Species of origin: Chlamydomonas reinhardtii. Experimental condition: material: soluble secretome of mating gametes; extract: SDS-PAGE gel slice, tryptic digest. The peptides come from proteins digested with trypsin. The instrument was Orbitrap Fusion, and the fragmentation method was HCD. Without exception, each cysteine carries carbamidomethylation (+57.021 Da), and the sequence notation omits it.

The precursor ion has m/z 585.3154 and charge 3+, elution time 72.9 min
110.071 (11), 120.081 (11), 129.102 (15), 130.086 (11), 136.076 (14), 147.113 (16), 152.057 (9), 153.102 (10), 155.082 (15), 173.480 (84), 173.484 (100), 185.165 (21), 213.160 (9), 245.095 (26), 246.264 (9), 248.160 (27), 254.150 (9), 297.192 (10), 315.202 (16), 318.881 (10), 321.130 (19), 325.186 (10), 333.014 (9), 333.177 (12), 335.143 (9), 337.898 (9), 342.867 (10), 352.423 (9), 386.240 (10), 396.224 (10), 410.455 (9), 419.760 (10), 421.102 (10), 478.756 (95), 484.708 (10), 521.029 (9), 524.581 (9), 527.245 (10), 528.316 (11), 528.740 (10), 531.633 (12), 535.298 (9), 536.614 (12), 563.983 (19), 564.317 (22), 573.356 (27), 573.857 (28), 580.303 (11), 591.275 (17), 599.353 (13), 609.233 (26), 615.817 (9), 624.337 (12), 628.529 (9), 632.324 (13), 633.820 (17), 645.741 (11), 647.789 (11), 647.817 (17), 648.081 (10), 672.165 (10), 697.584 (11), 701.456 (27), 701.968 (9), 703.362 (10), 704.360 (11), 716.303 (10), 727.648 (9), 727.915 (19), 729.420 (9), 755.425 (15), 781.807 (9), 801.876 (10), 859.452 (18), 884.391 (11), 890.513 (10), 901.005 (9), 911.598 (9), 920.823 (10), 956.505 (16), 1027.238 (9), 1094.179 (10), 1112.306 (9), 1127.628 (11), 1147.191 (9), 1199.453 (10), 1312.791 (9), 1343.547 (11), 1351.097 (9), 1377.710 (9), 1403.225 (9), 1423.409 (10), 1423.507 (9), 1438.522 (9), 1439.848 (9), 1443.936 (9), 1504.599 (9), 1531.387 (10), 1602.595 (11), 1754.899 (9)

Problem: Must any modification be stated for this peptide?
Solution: Yes, list oxidation on M2.

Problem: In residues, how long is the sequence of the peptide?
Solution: Length: 16 residues.

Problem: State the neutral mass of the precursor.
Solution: Multiplying (m/z − 1.00728) by 3 gives a neutral mass of 1752.924 Da.

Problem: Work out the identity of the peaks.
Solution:
147.113  y(1) +K
248.160  y(2) +T
701.456  y(7)
419.760  y(8)(2+) +H
573.356  y(11)(2+) +PPL
755.425  y(14)(2+) +YSN
245.095  b(2) +PM[Oxidation]
609.233  b(5) +YSN
527.245  b(9)(2+)
591.275  b(11)(2+) +GA
647.817  b(12)(2+) +L
704.360  b(13)(2+) +L
129.102  y(1)-18
130.086  y(1)-17
563.983  parent-64(3+)
110.071  H immonium
136.076  Y immonium
564.317  parent-64(3+) isotope
573.857  y(11)(2+) isotope

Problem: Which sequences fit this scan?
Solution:
  PM[Oxidation]YSNPPLHGALLVTK (strong, 95%)

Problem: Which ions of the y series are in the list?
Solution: y1, y2, y7, y8, y11 and y14.